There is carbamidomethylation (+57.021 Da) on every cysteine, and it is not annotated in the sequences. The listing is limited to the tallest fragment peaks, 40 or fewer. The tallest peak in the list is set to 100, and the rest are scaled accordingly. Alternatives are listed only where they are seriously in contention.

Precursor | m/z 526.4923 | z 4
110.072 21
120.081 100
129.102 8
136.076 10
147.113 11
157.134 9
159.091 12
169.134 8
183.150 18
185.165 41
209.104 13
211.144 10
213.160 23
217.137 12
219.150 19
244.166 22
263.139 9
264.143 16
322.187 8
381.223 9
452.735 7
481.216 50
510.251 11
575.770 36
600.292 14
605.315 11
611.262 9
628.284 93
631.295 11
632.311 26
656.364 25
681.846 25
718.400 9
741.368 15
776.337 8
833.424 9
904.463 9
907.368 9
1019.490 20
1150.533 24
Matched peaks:
ion	m/z
immonium H	110.072
immonium F	120.081
immonium W	159.091
a2	219.150
y2	322.187
y5	631.295
Top candidate: FVIDEAHCVSQWGHDFR [tentative]
Neutral mass: 2101.940 Da

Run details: A survey of the proteomes of about 100 taxonomically diverse organisms from all kingdoms of life (bacteria, archaea, protists, fungi, plants, animals), measured with one standardized workflow using a microstructured chromatography column. Eukaryotic digests were split into 8 high-pH reversed-phase fractions, while prokaryotes were measured as single runs. The data are used to compare proteome composition across species and to train peptide property prediction. Experimental condition: organism: Gallus gallus; fraction: high-pH fraction 7. Enzyme used for proteolysis: trypsin. Tandem mass spectra were obtained on Q Exactive by means of HCD fragmentation.